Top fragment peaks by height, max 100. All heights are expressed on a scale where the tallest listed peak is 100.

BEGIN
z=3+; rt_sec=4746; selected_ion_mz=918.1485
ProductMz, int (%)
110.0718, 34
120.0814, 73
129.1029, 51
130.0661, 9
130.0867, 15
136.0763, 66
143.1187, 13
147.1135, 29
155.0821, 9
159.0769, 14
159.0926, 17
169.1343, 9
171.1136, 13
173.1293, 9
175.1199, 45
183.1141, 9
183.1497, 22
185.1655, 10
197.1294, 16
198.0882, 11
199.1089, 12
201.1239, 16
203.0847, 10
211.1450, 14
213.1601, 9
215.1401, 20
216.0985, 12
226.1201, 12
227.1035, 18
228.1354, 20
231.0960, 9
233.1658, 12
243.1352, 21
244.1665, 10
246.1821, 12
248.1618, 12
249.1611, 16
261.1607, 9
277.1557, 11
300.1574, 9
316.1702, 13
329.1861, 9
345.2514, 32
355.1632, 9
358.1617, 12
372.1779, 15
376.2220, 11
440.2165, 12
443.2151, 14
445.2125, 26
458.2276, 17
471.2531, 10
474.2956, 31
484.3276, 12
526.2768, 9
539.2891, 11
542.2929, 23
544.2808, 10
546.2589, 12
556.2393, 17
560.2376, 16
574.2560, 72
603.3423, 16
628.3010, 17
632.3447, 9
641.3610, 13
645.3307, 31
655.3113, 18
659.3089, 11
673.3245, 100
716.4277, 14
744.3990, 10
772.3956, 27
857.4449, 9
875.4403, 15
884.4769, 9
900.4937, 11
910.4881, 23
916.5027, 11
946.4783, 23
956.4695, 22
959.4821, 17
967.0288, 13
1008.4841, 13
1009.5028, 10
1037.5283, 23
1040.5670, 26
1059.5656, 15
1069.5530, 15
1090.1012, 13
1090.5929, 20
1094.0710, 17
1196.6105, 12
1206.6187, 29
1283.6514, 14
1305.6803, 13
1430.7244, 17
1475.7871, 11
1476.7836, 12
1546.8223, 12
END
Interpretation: ASGN(+0.98)GSVVFISSVAGLVHLSSGSVYGATK
Confidence: 85%
Not ruled out: another sequence or form (confidence 15%)
Molecular formula: C121H194N32O41 | Precursor error: +5.7 ppm | Bonds covered: 16 of 28 | Neutral mass: 2751.424 Da | Residues the ladder does not order: A1-S2, N4-V7, S11-V13, G15-L16, S20-V24, G26-A27
Peak assignments:
* 110.0718 = immonium H
* 120.0814 = immonium F
* 129.1029 = y1-H2O
* 130.0867 = y1-NH3
* 136.0763 = immonium Y
* 147.1135 = y1
* 159.0769 = b2
* 198.0882 = b3-H2O
* 216.0985 = b3
* 228.1354 = internal-VAG
* 248.1618 = y2
* 376.2220 = y4
* 526.2768 = y11-H2O²⁺
* 539.2891 = y5
* 546.2589 = a7
* 556.2393 = b7-H2O
* 574.2560 = b7
* 655.3113 = b8-H2O
* 673.3245 = b8
* 910.4881 = y19²⁺
* 956.4695 = y10
* 967.0288 = y20²⁺
* 1040.5670 = y21²⁺
* 1069.5530 = y11
* 1090.1012 = y22²⁺
* 1206.6187 = b13
* 1305.6803 = y13
* 1430.7244 = b16-NH3
* 1475.7871 = y15
* 1476.7836 = y15 13C
* 1546.8223 = b17

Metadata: The sample was digested using trypsin. Fragment ions were generated by HCD.